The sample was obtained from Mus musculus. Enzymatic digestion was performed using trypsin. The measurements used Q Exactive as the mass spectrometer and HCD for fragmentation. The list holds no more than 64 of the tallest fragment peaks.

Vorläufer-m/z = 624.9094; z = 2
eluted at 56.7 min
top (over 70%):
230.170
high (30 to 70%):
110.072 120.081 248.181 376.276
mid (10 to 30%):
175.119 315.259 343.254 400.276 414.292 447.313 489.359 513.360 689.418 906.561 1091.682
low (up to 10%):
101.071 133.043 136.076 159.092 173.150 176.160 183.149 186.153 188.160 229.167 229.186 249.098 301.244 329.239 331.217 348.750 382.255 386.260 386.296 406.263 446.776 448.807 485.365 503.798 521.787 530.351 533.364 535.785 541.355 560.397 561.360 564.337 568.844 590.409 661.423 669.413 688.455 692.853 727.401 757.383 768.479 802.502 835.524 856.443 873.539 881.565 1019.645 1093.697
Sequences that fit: {"(tmt)-IAFQLAK(tmt)": "confident"}
Modifications: a TMT 6/10/11-plex tag on the N-terminus and a TMT 6/10/11-plex tag on K7; Formula: C54[13C]8H103N11[15N]2O13; Precursor error: +2.8 ppm; Cleavages seen: 6 of 6; Protein match: Supervillin (Svil, Q8K4L3); Taxon: Mus musculus; Residues the ladder does not order: none
Fragment assignments: tag ion at 230.17, y(1)+ at 376.28, immonium F at 120.08, b(1)+ at 343.25, a(1)+ at 315.26, b(4)+ at 689.42, y(6)+ at 906.56, y(2)+ at 447.31, b(2)+ at 414.29, b(3)+ at 561.36, y(3)+ at 560.40, y(5)+ at 835.52, b(5)+ at 802.50, y(4)+ at 688.46, immonium Q at 101.07, b(6)+ at 873.54, a(4)+ at 661.42, a(3)+ at 533.36, a(2)+ at 386.30